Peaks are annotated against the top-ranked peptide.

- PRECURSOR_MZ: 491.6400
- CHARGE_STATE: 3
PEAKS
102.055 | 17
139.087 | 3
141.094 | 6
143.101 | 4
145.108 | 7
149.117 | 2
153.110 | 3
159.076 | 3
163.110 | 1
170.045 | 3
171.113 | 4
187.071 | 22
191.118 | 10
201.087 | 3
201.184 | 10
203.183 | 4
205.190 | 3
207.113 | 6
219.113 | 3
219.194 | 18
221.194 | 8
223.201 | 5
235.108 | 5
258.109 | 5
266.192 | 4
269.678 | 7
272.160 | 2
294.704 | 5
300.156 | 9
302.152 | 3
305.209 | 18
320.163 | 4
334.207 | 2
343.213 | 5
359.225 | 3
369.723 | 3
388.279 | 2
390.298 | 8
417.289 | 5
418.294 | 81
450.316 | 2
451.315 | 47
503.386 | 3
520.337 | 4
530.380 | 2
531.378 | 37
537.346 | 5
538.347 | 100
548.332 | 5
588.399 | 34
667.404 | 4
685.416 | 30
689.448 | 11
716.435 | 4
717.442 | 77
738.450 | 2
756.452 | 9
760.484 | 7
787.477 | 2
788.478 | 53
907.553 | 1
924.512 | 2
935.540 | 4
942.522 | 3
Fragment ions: 451.315 -> y1 +K(+304.21), 538.347 -> y2 +S, 269.678 -> y2^2, 685.416 -> y3 +F, 343.213 -> y3^2, 756.452 -> y4 +A, 942.522 -> y6 +GE, 418.294 -> b1 +(+304.21)-I, 531.378 -> b2 +I, 588.399 -> b3 +G, 717.442 -> b4 +E, 788.478 -> b5 +A, 935.540 -> b6 +F, 520.337 -> y2-H2O, 667.404 -> y3-H2O, 334.207 -> y3-H2O^2, 369.723 -> y4-H2O^2, 924.512 -> y6-H2O, 390.298 -> a1, 503.386 -> a2, 689.448 -> a4, 760.484 -> a5, 907.553 -> a6, 159.076 -> int GE-CO, 171.113 -> int IG, 187.071 -> int GE, 191.118 -> int AF-CO, 201.087 -> int EA, 207.113 -> int FS-CO, 219.113 -> int AF, 235.108 -> int FS, 258.109 -> int GEA, 300.156 -> int IGE, 102.055 -> Imm-E, 305.209 -> cleaved tag
Putative peptide: (+304.21)-IIGEAFSK(+304.21) (good, 90%)
Calculated monoisotopic mass: 1471.8860 Da; Intensity explained: 83%; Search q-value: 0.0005; Precursor neutral mass: 1471.898 Da; Stretches of unproven order: none

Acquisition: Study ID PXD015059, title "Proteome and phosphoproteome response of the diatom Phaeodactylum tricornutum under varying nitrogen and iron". The sample analysed here came from Phaeodactylum tricornutum. The sample: material: cells. The digest was prepared with trypsin. MS used: LTQ Orbitrap Velos.